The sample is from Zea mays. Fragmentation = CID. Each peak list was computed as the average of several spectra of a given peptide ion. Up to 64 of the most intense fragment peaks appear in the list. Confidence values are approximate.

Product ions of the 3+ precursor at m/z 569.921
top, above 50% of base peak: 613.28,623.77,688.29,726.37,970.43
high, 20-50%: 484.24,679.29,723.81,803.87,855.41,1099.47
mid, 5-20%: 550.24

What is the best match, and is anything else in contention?
NFAEFEDELEAHEK 99%

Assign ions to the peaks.
484.24 is y4, 550.24 is y9^2+, 613.28 is y5, 623.77 is y10^2+, 679.29 is y11-18^2+, 688.29 is y11^2+, 723.81 is y12^2+, 726.37 is y6, 855.41 is y7, 970.43 is y8, 1099.47 is y9

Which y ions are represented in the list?
y4, y5, y6, y7, y8, y9, y10, y11 and y12.

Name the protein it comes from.
Alpha-copaene synthase (TPS8, Q29VN3), residues 335 to 348.

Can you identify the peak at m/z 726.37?
The peak at m/z 726.37 comes from y6, that is, the last 6 residues (LEAHEK), charge 1+.